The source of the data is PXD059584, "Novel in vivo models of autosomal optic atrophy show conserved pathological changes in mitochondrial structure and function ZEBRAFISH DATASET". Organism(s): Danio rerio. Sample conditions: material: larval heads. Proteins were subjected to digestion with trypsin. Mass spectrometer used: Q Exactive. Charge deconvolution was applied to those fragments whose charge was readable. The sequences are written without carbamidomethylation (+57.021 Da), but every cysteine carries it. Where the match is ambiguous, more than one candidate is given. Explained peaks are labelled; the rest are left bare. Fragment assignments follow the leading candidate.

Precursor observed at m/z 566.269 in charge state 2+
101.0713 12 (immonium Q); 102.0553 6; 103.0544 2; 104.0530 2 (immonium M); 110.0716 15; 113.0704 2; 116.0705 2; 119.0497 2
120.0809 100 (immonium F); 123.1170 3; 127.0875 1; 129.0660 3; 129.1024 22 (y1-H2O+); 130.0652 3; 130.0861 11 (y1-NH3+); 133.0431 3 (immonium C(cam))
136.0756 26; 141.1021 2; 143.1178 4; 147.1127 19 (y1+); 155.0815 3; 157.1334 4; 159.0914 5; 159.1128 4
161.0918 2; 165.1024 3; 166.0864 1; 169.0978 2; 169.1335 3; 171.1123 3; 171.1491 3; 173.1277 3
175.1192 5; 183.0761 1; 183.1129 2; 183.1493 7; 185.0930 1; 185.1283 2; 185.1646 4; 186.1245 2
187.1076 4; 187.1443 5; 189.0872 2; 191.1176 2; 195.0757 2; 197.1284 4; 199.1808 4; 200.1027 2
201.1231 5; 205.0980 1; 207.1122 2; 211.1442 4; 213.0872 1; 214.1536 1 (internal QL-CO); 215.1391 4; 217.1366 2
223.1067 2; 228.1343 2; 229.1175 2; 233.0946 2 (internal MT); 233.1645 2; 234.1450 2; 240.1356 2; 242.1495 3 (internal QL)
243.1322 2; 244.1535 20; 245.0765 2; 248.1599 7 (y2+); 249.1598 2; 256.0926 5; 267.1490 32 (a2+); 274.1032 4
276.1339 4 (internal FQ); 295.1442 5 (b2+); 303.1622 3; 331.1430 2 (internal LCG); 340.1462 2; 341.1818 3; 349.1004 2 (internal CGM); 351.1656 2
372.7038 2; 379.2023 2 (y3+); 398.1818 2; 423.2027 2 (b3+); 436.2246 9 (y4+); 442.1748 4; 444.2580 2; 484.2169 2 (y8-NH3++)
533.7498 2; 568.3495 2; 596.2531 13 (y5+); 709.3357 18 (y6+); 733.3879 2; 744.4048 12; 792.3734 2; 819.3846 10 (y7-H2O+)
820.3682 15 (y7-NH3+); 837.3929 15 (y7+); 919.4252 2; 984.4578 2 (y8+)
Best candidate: FFQLCGMTK
Reliability: 0.99
Molecular formula: C51H78N12O13S2
Share of listed intensity explained: 55%
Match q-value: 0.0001
Protein match: Parvalbumin (pvalb8, Q5U3P2)
Residues: 30-38
Taxon: Danio rerio
Order not shown by the fragments: none